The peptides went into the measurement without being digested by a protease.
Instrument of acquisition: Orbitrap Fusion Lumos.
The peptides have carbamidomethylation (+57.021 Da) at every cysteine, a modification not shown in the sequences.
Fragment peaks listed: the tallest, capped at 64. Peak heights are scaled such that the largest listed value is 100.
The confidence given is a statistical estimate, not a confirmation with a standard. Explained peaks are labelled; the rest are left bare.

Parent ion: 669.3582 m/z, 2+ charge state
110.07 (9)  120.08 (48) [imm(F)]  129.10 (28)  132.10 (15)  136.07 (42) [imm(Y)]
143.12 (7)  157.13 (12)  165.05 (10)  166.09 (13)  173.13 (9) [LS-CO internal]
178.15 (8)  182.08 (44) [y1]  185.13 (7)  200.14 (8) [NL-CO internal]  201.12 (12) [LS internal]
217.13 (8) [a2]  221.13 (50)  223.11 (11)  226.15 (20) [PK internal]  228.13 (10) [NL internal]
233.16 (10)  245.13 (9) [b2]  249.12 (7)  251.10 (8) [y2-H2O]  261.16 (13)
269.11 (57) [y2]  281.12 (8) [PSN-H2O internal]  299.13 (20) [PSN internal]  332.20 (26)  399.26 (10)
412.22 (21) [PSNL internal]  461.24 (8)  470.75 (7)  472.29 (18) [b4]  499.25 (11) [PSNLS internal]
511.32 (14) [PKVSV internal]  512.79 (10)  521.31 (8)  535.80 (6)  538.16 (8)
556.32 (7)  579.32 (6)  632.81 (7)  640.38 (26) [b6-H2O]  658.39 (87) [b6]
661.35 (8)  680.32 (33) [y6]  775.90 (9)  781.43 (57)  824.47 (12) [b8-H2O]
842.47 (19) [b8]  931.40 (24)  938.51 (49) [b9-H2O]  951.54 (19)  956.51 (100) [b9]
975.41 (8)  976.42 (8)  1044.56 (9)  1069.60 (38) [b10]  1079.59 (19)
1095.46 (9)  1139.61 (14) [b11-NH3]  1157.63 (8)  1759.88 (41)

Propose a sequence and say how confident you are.
FPKVSVPSNLSY
Reliability: 0.99
Other candidates: -